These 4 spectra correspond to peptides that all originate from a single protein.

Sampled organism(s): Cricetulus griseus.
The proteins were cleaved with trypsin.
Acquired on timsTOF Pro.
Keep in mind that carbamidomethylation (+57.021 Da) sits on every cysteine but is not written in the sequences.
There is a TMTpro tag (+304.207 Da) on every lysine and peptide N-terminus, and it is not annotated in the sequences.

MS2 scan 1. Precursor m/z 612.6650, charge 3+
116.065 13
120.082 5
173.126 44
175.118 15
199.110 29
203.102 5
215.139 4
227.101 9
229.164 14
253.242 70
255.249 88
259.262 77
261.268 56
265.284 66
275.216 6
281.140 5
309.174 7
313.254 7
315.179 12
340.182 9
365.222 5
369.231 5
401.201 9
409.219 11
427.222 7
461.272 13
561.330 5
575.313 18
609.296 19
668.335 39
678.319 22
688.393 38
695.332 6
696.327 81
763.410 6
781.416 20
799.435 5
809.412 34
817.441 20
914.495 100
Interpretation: SCGSLLPELSLAER
Conf.: secure
What each peak is:
y1: 175.118
internal SLAE: 401.201
y7²⁺: 409.219
y5: 575.313
b3: 609.296
a4: 668.335
b4-H2O: 678.319
y6: 688.393
b4: 696.327
a5: 781.416
y7-H2O: 799.435
b5: 809.412
y7: 817.441
y8: 914.495

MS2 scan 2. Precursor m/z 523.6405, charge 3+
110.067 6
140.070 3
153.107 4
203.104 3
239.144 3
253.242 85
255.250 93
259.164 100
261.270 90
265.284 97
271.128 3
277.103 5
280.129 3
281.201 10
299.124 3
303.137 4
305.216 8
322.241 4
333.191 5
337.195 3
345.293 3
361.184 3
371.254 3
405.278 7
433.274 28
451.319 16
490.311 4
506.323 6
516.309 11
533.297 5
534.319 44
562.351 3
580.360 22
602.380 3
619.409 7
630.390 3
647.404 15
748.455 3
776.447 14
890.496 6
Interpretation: QTLENVEK
Conf.: secure
What each peak is:
cleaved tag: 305.216
a1: 405.278
b1: 433.274
y1: 451.319
a2: 506.323
b2-H2O: 516.309
b2: 534.319
y2-H2O: 562.351
y2: 580.360
a3: 619.409
b3: 647.404
a4: 748.455
b4: 776.447
b5: 890.496

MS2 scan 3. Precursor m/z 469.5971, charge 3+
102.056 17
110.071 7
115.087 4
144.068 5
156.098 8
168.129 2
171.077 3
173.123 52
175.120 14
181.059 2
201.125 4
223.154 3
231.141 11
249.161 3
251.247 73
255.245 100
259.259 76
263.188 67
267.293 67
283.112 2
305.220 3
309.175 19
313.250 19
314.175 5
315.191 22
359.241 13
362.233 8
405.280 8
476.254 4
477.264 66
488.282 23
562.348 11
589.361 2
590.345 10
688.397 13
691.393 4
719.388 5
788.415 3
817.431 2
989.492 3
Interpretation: GDLESIEAIR
Conf.: secure
What each peak is:
immonium E: 102.056
y1: 175.120
y3: 359.241
b1: 362.233
b2: 477.264
y4: 488.282
a3: 562.348
b3: 590.345
y6: 688.397
a4: 691.393
b4: 719.388
b5-H2O: 788.415
y7: 817.431

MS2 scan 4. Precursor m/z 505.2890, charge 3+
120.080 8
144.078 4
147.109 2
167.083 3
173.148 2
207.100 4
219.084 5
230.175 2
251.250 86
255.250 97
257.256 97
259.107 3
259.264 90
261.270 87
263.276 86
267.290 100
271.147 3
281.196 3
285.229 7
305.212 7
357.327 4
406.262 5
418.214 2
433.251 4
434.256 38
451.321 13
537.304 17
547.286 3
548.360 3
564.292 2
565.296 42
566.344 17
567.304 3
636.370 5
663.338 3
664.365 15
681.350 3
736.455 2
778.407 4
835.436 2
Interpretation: EMVNGLDK
Conf.: secure
What each peak is:
cleaved tag: 305.212
a1: 406.262
b1: 434.256
y1: 451.321
a2: 537.304
b2-H2O: 547.286
b2: 565.296
y2: 566.344
a3: 636.370
b3: 664.365
y4: 736.455
b4: 778.407
b5: 835.436

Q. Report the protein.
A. Leucine-rich PPR motif-containing protein, mitochondrial (Lrpprc, G3GV47).

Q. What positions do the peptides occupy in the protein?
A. SCGSLLPELSLAER (128-141), QTLENVEK (287-294), GDLESIEAIR (1152-1161), EMVNGLDK (1162-1169).

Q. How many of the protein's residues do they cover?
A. Coverage = 40/1392 residues = 3%.